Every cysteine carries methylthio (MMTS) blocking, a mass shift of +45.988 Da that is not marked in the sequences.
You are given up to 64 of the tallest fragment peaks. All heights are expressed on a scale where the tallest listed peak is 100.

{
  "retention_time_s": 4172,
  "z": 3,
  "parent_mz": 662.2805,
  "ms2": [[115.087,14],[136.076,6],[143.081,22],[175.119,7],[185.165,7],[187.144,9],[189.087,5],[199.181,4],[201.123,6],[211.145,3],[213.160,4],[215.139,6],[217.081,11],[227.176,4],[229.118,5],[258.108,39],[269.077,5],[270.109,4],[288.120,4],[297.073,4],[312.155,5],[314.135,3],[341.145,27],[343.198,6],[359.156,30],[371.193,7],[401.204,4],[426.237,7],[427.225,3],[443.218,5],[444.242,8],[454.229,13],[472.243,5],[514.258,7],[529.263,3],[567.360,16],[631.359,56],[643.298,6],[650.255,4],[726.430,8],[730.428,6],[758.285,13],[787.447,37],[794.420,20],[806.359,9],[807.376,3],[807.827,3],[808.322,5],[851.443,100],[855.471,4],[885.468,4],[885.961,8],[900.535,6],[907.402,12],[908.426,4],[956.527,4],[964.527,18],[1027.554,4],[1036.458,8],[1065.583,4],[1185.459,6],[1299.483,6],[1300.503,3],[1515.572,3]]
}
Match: AADLVSENCETYEAHMR (confident)
Modifications: only the fixed ones | Theoretical neutral mass: 1983.8125 Da | Precursor mass error: +3.6 ppm | Explained intensity: 27% | Bonds covered: 13 of 16 | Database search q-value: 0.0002 | From protein: Selenocysteine lyase (Scly, Q68FT9) | Position in protein: 296-312 | Taxon: Rattus norvegicus
Assigned peaks:
m/z 258.108: b(3)+
m/z 143.081: b(2)+
m/z 115.087: a(2)+
m/z 758.285: y(12)++
m/z 907.402: y(7)+
m/z 806.359: y(6)+
m/z 1036.458: y(8)+
m/z 371.193: b(4)+
m/z 175.119: y(1)+
m/z 514.258: y(4)+
m/z 343.198: a(4)+
m/z 643.298: y(5)+
m/z 1185.459: y(9)+
m/z 1299.483: y(10)+
m/z 136.076: Imm-Y
m/z 808.322: y(13)++ 13C
m/z 443.218: y(3)+
m/z 650.255: y(10)++
m/z 1515.572: y(12)+
m/z 807.827: y(13)++
Probable co-eluting peptide: AADTIGYPVM[+15.9949]IR/2 at m/z 661.84, with b(4)+ 359.156, b(5)+ 472.243, b(6)+ 529.263, y(5)+ 631.359, y(6)+ 794.420, y(7)+ 851.443, y(8)+ 964.527, y(9)+ 1065.583

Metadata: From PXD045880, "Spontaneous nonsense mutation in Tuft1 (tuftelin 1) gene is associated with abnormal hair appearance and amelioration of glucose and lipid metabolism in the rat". Taxon: Rattus norvegicus. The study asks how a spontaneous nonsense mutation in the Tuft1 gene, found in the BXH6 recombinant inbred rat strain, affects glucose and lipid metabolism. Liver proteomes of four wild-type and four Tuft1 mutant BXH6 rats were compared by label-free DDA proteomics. Conditions of this sample: strain: BXH6 recombinant inbred; material: liver; genotype: Tuft1 nonsense mutant. For digestion, trypsin was used. Acquired on Orbitrap Exploris 480 with HCD.